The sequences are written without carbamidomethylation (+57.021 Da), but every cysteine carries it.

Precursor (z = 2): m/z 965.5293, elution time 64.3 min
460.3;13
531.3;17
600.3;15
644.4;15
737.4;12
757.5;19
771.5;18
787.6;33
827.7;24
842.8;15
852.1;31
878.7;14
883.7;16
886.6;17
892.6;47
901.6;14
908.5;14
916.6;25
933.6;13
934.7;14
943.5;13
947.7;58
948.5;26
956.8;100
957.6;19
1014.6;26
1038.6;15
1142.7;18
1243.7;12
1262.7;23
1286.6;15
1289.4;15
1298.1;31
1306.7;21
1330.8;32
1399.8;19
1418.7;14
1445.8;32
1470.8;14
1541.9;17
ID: NLEKN(deam)STKQEILAALEK
Confidence: high
Next best: nothing close
Calculated monoisotopic mass: 1929.0419 Da; Precursor error: +1.1 ppm; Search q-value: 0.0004; Organism: Homo sapiens; Order not fixed by the main ion series: L15-E16
Matched peaks: 460.3 [y4], 531.3 [y5], 644.4 [y6], 757.5 [y7], 886.6 [y8], 1014.6 [y9], 1142.7 [y10], 1243.7 [y11], 1330.8 [y12], 1445.8 [y13], 787.6 [y14(2+)], 852.1 [y15(2+)], 908.5 [y16(2+)], 600.3 [b5], 916.6 [b8], 1286.6 [b11], 1399.8 [b12], 1470.8 [b13], 1541.9 [b14], 892.6 [b16(2+)], 771.5 [b14(2+) or b7-NH3], 956.8 [prec-H2O(2+)]

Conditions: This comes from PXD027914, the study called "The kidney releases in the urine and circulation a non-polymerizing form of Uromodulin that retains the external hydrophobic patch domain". Species: Homo sapiens. Experimental condition: method: Orbitrap Fusion Lumos, trypsin digest, CID. Proteins were proteolysed with trypsin. The fragmentation method was CID. Fragments were measured at unit resolution, so match them within 0.5 m/z.